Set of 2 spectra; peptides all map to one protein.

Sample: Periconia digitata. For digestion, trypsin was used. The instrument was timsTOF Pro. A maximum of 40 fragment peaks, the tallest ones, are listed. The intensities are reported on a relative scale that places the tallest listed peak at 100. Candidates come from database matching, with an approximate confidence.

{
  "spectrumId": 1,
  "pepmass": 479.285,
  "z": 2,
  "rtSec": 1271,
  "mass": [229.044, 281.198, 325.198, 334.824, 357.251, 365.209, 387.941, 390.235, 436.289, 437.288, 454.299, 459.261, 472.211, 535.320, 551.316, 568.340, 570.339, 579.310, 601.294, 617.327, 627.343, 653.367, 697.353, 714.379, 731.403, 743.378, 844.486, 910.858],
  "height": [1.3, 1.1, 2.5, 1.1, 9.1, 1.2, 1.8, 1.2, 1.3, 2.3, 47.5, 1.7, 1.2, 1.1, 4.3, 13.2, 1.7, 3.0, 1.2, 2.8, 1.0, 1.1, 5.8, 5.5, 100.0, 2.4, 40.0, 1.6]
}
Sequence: IIYNPPIK (99%)
Ion assignments: 357.251 y3; 454.299 y4; 568.340 y5; 731.403 y6; 844.486 y7; 390.235 b3; 436.289 y4-H2O; 551.316 y5-NH3; 714.379 y6-NH3

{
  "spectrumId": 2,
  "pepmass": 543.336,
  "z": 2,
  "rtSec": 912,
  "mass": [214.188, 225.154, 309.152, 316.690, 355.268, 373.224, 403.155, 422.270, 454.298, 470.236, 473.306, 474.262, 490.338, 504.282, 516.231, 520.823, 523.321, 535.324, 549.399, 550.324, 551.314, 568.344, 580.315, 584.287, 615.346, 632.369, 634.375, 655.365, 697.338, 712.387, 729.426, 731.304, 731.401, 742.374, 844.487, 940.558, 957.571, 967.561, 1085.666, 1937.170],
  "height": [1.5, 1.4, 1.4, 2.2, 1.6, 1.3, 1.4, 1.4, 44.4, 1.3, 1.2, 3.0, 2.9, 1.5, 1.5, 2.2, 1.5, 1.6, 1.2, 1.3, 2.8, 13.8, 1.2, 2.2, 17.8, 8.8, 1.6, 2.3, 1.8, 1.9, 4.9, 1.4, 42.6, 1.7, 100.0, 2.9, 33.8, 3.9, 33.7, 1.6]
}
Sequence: KIIYNPPIK (99%)
Ion assignments: 454.298 y4; 568.344 y5; 731.401 y6; 844.487 y7; 957.571 y8; 355.268 b3; 632.369 b5; 316.690 b5++; 729.426 b6; 551.314 y5-NH3; 225.154 b2-NH3; 615.346 b5-NH3; 214.188 a2; 1085.666 precursor; 309.152 NPP internal; 504.282 IIYN internal

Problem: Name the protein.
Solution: quinol--cytochrome-c reductase (PDIGIT_LOCUS14914, A0A9W4UUI3).

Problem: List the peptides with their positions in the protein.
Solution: KIIYNPPIK (311-319), IIYNPPIK (312-319).

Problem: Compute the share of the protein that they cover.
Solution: They cover 9 of 333 residues (3%).